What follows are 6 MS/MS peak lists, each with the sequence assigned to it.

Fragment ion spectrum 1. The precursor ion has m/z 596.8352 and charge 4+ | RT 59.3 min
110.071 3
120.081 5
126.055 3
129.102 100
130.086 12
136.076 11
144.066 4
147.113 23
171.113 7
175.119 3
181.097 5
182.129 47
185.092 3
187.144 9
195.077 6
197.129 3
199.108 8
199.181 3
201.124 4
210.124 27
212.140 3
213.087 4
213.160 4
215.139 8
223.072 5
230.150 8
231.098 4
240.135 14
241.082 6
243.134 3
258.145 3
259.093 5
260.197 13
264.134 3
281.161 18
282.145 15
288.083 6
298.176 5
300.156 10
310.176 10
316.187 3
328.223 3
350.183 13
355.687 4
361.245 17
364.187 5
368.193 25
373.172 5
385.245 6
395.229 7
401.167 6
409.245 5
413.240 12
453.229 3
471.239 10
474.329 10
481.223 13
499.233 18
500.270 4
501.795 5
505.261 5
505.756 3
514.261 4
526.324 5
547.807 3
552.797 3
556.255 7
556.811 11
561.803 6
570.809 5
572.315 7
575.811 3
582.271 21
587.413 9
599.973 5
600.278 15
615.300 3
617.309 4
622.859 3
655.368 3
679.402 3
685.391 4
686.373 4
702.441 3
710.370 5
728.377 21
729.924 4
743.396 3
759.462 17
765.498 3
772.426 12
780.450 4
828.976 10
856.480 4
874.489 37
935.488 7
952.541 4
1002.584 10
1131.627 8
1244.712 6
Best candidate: (-17.03)-QVASMTKPTTIIEKNGDILTLK [90%]
Intensity explained: 26% | Organism: Homo sapiens | Order taken from the database: Q1-A3, S4-N15
Explained peaks:
- 147.11: y1
- 260.20: y2
- 361.25: y3
- 474.33: y4
- 587.41: y5
- 702.44: y6
- 759.46: y7
- 282.15: b3
- 599.97: b17+++
- 129.10: y1-H2O
- 130.09: y1-NH3
- 856.48: y8-NH3
- 264.13: b3-H2O
- 505.76: b10-H2O++

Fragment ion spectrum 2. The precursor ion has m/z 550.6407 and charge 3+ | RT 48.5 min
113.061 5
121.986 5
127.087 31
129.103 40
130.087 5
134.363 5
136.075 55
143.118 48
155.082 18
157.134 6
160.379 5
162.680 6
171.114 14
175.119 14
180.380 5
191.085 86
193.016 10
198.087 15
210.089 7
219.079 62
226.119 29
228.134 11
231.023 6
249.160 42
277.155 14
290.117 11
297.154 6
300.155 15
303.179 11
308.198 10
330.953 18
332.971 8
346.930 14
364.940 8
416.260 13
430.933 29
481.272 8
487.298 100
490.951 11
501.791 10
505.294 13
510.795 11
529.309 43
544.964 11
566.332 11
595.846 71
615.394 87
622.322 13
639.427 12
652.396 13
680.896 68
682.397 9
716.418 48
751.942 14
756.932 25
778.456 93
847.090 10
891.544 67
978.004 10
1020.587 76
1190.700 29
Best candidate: M(+15.99)AAGIGLELYKAIQR [99%]
Intensity explained: 78% | Organism: Homo sapiens | Order taken from the database: G6-L7
Explained peaks:
- 175.12: y1
- 303.18: y2
- 416.26: y3
- 487.30: y4
- 615.39: y5
- 308.20: y5++
- 778.46: y6
- 891.54: y7
- 1020.59: y8
- 510.80: y8++
- 1190.70: y10
- 595.85: y10++
- 652.40: y11++
- 680.90: y12++
- 716.42: y13++
- 751.94: y14++
- 219.08: b2
- 290.12: b3
- 501.79: y8-H2O++
- 155.08: b2-CH4SO
- 226.12: b3-CH4SO
- 566.33: b7-CH4SO
- 191.09: a2
- 529.31: parent-CH4SO+++
- 544.96: parent-NH3+++
- 143.12: int(GI-CO)
- 171.11: int(GI)
- 228.13: int(GIG)
- 249.16: int(LY-CO)
- 277.16: int(LY)
- 300.16: int(GLE)
- 136.08: imm. Y

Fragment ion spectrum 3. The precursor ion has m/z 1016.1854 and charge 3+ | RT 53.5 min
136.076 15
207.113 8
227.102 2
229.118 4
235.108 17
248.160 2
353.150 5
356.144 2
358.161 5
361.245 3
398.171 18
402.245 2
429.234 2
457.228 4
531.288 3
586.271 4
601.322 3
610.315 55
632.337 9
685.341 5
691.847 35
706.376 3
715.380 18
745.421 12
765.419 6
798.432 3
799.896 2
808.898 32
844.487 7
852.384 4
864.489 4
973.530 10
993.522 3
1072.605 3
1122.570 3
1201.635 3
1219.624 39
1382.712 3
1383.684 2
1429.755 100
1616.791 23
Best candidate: (+43.01)-PKVQVEYKGETKSFYPEEVSSMVLTK [90%]
Intensity explained: 58% | Organism: Homo sapiens | Order taken from the database: P1-K12, S13-F14, S20-V23, T25-K26
Explained peaks:
- 248.16: y2
- 361.25: y3
- 765.42: y7
- 864.49: y8
- 993.52: y9
- 1122.57: y10
- 1219.62: y11
- 610.32: y11++
- 691.85: y12++
- 1616.79: y14
- 808.90: y14++
- 799.90: y14-H2O++
- 207.11: int(SF-CO)
- 227.10: int(PE)
- 229.12: int(VE)
- 235.11: int(SF)
- 356.14: int(PEE)
- 358.16: int(EEV)
- 398.17: int(SFY)
- 136.08: imm. Y

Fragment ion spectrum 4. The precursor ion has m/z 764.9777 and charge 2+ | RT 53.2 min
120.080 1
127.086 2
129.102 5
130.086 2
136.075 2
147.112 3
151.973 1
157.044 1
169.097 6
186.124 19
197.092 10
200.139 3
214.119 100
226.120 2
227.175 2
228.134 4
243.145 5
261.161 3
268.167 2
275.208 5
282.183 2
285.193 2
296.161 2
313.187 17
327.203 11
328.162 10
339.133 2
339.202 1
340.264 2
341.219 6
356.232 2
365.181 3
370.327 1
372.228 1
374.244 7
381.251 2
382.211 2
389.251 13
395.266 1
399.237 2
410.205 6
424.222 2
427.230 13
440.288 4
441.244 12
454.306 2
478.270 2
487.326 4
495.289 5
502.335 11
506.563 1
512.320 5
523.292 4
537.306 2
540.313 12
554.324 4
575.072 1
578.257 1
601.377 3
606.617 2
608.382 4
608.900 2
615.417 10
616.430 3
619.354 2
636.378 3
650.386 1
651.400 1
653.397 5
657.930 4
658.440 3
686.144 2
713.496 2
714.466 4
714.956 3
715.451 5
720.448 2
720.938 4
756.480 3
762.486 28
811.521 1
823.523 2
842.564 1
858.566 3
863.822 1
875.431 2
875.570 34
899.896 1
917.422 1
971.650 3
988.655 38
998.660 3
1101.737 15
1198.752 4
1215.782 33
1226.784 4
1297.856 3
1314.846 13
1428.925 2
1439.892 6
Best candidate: VNVNLLIFLLNKK via the M+1 peak [90%]
Intensity explained: 79% | Order taken from the database: none
Explained peaks:
- 147.11: y1
- 275.21: y2
- 389.25: y3
- 502.34: y4
- 615.42: y5
- 762.49: y6
- 875.57: y7
- 988.66: y8
- 1101.74: y9
- 1215.78: y10
- 1314.85: y11
- 657.93: y11++
- 714.96: y12++
- 214.12: b2
- 313.19: b3
- 427.23: b4
- 540.31: b5
- 653.40: b6
- 129.10: y1-H2O
- 130.09: y1-NH3
- 372.23: y3-NH3
- 1198.75: y10-NH3
- 197.09: b2-NH3
- 296.16: b3-NH3
- 410.21: b4-NH3
- 523.29: b5-NH3
- 186.12: a2
- 285.19: a3
- 399.24: a4
- 512.32: a5
- 200.14: int(NL-CO)
- 227.18: int(LL)
- 228.13: int(NL)
- 243.15: int(NK)
- 261.16: int(IF)
- 327.20: int(VNL)
- 328.16: int(NVN)
- 341.22: int(NLL)
- 356.23: int(LNK)
- 374.24: int(LIF)
- 440.29: int(VNLL)
- 441.24: int(NVNL)
- 454.31: int(NLLI)
- 487.33: int(LLIF)
- 120.08: imm. F

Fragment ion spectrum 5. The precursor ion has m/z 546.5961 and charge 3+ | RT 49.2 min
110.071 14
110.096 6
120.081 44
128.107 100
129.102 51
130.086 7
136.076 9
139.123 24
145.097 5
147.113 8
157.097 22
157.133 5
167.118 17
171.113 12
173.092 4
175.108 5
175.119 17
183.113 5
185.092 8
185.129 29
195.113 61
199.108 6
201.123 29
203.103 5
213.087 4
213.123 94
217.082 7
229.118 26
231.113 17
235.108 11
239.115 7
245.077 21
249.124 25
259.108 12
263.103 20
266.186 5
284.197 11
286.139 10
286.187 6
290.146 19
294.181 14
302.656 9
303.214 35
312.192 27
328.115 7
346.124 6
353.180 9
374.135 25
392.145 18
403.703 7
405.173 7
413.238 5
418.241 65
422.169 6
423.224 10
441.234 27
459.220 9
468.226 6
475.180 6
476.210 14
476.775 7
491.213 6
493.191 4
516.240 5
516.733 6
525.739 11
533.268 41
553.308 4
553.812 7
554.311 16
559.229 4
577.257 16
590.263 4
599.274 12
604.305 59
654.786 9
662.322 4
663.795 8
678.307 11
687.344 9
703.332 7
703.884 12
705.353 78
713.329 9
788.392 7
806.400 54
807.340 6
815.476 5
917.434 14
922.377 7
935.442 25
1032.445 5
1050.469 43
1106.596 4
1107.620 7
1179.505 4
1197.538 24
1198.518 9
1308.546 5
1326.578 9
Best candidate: (+42.01)-LGVEFDETTADDRK [99%]
Intensity explained: 78% | Organism: Homo sapiens | Order taken from the database: L1-G2
Explained peaks:
- 147.11: y1
- 303.21: y2
- 418.24: y3
- 533.27: y4
- 604.31: y5
- 302.66: y5++
- 705.35: y6
- 353.18: y6++
- 806.40: y7
- 403.70: y7++
- 935.44: y8
- 468.23: y8++
- 1050.47: y9
- 525.74: y9++
- 1197.54: y10
- 599.27: y10++
- 1326.58: y11
- 663.80: y11++
- 713.33: y12++
- 213.12: b2
- 312.19: b3
- 441.23: b4
- 703.33: b6
- 129.10: y1-H2O
- 130.09: y1-NH3
- 286.19: y2-NH3
- 516.24: y4-NH3
- 687.34: y6-H2O
- 788.39: y7-H2O
- 917.43: y8-H2O
- 459.22: y8-H2O++
- 516.73: y9-H2O++
- 590.26: y10-H2O++
- 654.79: y11-H2O++
- 195.11: b2-H2O
- 294.18: b3-H2O
- 423.22: b4-H2O
- 128.11: a1
- 185.13: a2
- 284.20: a3
- 413.24: a4
- 145.10: int(TA-CO)
- 157.10: int(GV)
- 173.09: int(TA)
- 175.11: int(TT-CO)
- 185.09: int(TT-H2O)
- 201.12: int(VE-CO)
- 203.10: int(TT)
- 217.08: int(DE-CO)
- 229.12: int(VE)
- 235.11: int(FD-CO)
- 245.08: int(DE)
- 263.10: int(FD)
- 286.14: int(GVE)
- 328.12: int(DET-H2O)
- 346.12: int(DET)
- 374.14: int(EFD-H2O)
- 392.15: int(EFD)
- 491.21: int(VEFD)
- 493.19: int(FDET)
- 120.08: imm. F

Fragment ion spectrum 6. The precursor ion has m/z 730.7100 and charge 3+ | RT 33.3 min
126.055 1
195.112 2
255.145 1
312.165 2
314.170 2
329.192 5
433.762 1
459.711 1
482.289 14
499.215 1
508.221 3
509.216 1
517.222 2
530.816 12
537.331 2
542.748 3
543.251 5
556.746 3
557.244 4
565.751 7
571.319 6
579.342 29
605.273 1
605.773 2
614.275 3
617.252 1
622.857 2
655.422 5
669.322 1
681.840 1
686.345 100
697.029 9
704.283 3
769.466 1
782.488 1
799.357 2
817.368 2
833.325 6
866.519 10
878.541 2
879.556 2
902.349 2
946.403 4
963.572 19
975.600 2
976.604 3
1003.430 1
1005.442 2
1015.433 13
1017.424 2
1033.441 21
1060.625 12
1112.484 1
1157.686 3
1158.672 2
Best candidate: TDSREDEISPPPPNPVVKGR [90%]
Intensity explained: 55% | Organism: Homo sapiens | Order taken from the database: D2-D6, P15-R20
Explained peaks:
- 655.42: y6
- 769.47: y7
- 866.52: y8
- 433.76: y8++
- 963.57: y9
- 482.29: y9++
- 1060.63: y10
- 530.82: y10++
- 1157.69: y11
- 579.34: y11++
- 622.86: y12++
- 697.03: y19+++
- 704.28: b6
- 833.33: b7
- 946.40: b8
- 1033.44: b9
- 517.22: b9++
- 565.75: b10++
- 614.28: b11++
- 1015.43: b9-H2O
- 508.22: b9-H2O++
- 1112.48: b10-H2O
- 556.75: b10-H2O++
- 605.27: b11-H2O++
- 1005.44: a9
- 195.11: int(PP)
- 557.24: b10-H2O++ isotope
- 605.77: b11-H2O++ isotope

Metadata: Sample source (organism): Homo sapiens. Enzyme: trypsin. MS2 fragmentation method: HCD.